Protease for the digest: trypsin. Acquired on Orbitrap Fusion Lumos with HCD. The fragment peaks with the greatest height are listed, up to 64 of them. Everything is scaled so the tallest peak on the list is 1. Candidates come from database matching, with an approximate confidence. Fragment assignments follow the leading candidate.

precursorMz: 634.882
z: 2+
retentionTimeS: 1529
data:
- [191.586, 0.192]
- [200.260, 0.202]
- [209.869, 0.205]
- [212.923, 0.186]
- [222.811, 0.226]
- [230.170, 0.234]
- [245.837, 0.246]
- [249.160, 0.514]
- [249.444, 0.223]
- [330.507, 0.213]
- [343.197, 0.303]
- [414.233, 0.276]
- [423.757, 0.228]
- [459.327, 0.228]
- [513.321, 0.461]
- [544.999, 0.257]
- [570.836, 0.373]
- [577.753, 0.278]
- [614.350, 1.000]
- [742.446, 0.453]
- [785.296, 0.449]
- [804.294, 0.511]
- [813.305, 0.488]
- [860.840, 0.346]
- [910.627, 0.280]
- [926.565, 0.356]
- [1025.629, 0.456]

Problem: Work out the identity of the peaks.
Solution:
m/z 614.35: y6
m/z 742.45: y7 +K
m/z 926.57: y9 +AL
m/z 1025.63: y10 +V
m/z 513.32: y10 2+
m/z 570.84: y11 2+ +D
m/z 343.20: b3 +KDV
m/z 414.23: b4 +A

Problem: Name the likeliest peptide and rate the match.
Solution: KDVALKPELAGK, 0.99